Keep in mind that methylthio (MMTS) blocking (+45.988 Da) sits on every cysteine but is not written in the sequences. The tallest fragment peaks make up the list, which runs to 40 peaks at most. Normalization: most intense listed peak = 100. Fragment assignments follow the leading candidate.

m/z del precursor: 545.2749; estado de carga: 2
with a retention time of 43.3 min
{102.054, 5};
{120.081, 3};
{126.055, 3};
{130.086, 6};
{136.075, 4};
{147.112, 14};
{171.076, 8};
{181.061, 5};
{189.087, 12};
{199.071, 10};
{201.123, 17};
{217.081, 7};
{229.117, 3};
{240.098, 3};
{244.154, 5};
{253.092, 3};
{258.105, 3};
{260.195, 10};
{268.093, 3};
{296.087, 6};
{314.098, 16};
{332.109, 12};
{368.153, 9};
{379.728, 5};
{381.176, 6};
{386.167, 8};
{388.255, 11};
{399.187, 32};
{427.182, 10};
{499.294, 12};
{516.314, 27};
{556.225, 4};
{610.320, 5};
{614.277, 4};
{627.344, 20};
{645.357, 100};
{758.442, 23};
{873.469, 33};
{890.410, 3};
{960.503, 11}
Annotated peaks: 102.054: a1, 130.086: y1-NH3, 147.112: y1, 189.087: a2, 199.071: b2-H2O, 201.123: int. DI-CO, 217.081: b2, 229.117: int. DI, 260.195: y2, 314.098: b3-H2O, 332.109: b3, 368.153: int. EQQ-H2O, 379.728: y6++, 386.167: int. EQQ, 388.255: y3, 427.182: b4-H2O, 499.294: y4-NH3, 516.314: y4, 556.225: b5-H2O, 627.344: y5-H2O, 645.357: y5, 758.442: y6, 873.469: y7, 960.503: y8
Proposed sequence: ESDIEQQIK (confidence 99%)
Backbone bonds with an ion: 8 of 8
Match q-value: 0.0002

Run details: The sample comes from Paramecium triaurelia. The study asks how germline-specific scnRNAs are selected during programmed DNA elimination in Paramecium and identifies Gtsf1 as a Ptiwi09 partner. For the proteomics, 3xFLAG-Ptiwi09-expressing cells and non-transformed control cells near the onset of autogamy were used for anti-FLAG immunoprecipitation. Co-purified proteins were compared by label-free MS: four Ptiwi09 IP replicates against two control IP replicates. Experimental condition: strain: 51; material: whole cells; time: about 1.5 h before onset of autogamy; extract: anti-FLAG immunoprecipitation. Protease: trypsin. MS instrument: LTQ Orbitrap Elite.